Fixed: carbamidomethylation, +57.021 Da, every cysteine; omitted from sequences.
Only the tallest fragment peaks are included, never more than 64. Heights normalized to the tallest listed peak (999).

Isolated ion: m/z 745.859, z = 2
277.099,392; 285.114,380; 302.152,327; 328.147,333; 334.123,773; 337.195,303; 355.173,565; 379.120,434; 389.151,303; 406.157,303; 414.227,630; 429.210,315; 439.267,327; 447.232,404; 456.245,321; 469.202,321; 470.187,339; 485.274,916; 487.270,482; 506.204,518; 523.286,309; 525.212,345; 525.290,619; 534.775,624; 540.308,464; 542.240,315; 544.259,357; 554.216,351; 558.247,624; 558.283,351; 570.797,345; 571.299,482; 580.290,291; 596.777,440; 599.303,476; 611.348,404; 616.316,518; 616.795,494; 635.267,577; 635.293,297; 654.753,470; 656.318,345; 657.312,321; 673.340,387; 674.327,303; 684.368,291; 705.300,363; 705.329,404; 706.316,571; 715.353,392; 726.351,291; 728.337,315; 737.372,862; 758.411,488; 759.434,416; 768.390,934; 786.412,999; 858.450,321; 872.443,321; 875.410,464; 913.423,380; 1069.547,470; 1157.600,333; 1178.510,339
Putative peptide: LTQAAMGIAQTAGEE (0.99)
Modified residues: none | Formula: C61H103N17O24S | Calculated monoisotopic mass: 1489.7083 Da | Cleavages seen: 8 of 14 | From protein: BMFP membrane fusogenic protein (CCNA_00526, A0A0H3C618) | Position in protein: 14-28 | Protein's organism: Caulobacter vibrioides | Stretches of unproven order: L1-A4, A9-Q10, T11-A12
Interpreted peaks: 277.099 is y2, 302.152 is internal MGI, 334.123 is y3, 414.227 is b4, 485.274 is b5, 506.204 is y5, 616.316 is b6, 656.318 is b7-NH3, 673.340 is b7, 705.300 is y7, 786.412 is b8, 875.410 is y9, 1069.547 is b11-NH3, 1157.600 is b12

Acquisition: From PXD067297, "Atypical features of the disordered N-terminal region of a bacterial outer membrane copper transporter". The sample analysed here came from Caulobacter vibrioides NA1000. Experimental condition: strain: NA1000; medium: PYE. Protease: trypsin. For these measurements the instrument was timsTOF Pro.